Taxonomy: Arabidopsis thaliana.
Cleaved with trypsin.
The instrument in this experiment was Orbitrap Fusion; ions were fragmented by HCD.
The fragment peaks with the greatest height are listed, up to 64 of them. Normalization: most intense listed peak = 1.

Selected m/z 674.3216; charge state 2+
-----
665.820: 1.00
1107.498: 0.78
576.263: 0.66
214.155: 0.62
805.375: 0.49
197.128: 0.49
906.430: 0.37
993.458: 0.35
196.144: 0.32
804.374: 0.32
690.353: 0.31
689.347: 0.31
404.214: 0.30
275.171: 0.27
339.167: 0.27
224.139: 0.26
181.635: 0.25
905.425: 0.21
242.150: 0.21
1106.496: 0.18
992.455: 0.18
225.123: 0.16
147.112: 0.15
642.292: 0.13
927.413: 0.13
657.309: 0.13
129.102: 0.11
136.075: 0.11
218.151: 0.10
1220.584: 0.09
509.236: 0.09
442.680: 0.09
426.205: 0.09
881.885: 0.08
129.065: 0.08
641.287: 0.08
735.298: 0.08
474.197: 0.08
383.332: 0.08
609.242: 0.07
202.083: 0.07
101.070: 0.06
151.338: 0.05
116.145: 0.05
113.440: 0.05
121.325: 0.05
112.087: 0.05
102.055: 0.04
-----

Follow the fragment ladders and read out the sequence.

Charge 2+ and m/z 674.3216 put the neutral mass of the precursor at 1346.629 Da.

y series, C-terminal residue first, counted from water plus a proton (19.018):
y1 147.112: +128.094 = K
y2 218.151: +71.039 = A
y3 275.171: +57.020 = G
y4 404.214: +129.043 = E
y6 576.263: +172.049 = possibly D + G (order not shown)
y7 689.347: +113.084 = L/I
y8 804.374: +115.027 = D
y9 905.425: +101.051 = T
y10 992.455: +87.030 = S
y11 1106.496: +114.041 = N
From the final y ion to the whole peptide (MH+): 241.14 = possibly L/I + Q (order not shown)

These steps get as far as <gap 241.14>NSTDL<gap 172.049>EGAK, leaving the gaps open. L is written for L/I.

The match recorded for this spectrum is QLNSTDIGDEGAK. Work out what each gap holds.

- QL: calculated 241.143, observed 241.14
- GD: calculated 172.048, observed 172.049
Total: 1346.631 Da calculated, 1346.629 Da from the precursor.

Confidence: 99%
Identified fragments:
101.07 → a1
102.06 → E immonium
129.07 → int(GA)
129.10 → y1-H2O
147.11 → y1
202.08 → int(NS)
214.16 → a2
218.15 → y2
224.14 → b2-H2O
225.12 → b2-NH3
242.15 → b2
275.17 → y3
339.17 → b3-NH3
404.21 → y4
576.26 → y6
641.29 → b6-H2O
689.35 → y7
804.37 → y8
905.43 → y9
927.41 → b9-NH3
992.46 → y10
1106.50 → y11